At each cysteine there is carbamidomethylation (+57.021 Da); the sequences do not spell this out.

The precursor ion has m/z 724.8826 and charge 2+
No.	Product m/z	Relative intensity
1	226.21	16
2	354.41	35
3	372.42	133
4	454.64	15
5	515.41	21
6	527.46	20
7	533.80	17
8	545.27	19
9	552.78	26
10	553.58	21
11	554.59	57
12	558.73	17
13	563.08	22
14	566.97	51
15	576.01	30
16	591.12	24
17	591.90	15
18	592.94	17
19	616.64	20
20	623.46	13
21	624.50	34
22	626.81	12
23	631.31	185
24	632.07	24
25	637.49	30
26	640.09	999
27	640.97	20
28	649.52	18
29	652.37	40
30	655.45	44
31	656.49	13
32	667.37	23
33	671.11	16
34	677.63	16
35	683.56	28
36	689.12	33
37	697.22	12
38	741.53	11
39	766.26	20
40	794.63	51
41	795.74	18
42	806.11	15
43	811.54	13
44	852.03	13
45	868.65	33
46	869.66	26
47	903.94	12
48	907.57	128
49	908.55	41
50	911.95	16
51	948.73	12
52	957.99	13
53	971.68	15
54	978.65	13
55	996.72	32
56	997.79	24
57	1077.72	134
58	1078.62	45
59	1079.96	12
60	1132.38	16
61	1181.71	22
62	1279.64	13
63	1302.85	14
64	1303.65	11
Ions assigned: {"y4-H2O": 354.41, "y4": 372.42, "y11^2": 563.08, "y13-H2O^2": 631.31, "y7-H2O": 637.49, "y13^2": 640.09, "y7": 655.45, "y7+i": 656.49, "y9": 868.65, "y10": 996.72, "y10+i": 997.79, "b11": 1077.72, "b11+i": 1078.62, "y12": 1181.71, "b14": 1302.85, "b14+i": 1303.65}
Plausible peptides: {"GLPGQQGRPGEPGAK": "99%"}
Modifications: none; Molecular formula: C61H101N21O20; Theoretical neutral mass: 1447.7532 Da; Mass error: -1.7 ppm; Bond coverage: 8 of 14; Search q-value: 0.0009; Measured neutral mass: 1447.751 Da

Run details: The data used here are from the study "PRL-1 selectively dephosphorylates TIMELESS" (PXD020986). Sample origin: Drosophila melanogaster. Digestion was done with trypsin. The fragmentation method was CID, and the measurements were made on LTQ Orbitrap Elite. Fragment tolerance: 0.5 m/z.